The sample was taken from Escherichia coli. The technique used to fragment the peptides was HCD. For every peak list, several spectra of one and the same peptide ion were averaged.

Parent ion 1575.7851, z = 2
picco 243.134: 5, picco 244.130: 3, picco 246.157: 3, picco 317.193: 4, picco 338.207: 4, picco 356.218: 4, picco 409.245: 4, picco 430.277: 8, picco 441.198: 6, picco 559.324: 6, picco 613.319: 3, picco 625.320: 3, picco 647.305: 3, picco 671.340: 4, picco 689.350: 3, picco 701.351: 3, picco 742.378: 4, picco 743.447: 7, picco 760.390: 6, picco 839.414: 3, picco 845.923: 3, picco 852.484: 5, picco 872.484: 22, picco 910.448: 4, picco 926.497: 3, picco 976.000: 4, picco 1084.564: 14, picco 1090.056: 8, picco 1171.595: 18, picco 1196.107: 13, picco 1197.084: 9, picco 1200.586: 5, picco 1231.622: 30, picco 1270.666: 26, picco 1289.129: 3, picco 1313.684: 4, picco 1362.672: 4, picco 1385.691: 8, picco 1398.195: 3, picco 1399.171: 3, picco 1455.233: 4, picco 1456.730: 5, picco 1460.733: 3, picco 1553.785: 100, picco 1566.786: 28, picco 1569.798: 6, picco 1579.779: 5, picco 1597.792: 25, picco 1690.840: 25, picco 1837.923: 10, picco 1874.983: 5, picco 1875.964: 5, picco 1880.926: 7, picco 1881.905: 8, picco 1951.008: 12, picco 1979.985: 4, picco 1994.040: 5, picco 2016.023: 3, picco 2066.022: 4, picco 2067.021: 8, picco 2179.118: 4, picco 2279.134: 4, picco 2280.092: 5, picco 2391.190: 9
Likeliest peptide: ELLAFDAPDLDLFHPADVSPDEAIELAAR
Chance of being right: 99%
Modified residues: none; Formula: C142H216N34O47; Intensity explained: 88%; Cleavages seen: 23 of 28; Residues the ladder does not order: E1-L2, P8-D9, P20-D21, A23-I24, A28-R29
Peak labels: b2 (243.134); y2 (246.157); y3 (317.193); b3-H2O (338.207); b3 (356.218); b4-H2O (409.245); y4 (430.277); int PDLD (441.198); y5 (559.324); b6-H2O (671.340); b6 (689.350); int PDLDLF (701.351); b7-H2O (742.378); y7 (743.447); b7 (760.390); y16^2 (845.923); y8 (872.484); y17-H2O^2 (910.448); y18^2 (976.000); y10 (1084.564); y20^2 (1090.056); y11 (1171.595); y22^2 (1196.107); b11 (1200.586); y23^2 (1231.622); y12 (1270.666); y24^2 (1289.129); y25^2 (1362.672); y13 (1385.691); y26^2 (1398.195); y14 (1456.730); b13 (1460.733); y15 (1553.785); precursor-H2O^2 (1566.786); a14 (1569.798); b14-H2O (1579.779); b14 (1597.792); y16 (1690.840); y17 (1837.923); b17 (1880.926); b17+i (1881.905); y18 (1951.008); b18 (1979.985); y19 (2066.022); b19 (2067.021); y20 (2179.118); y22 (2391.190)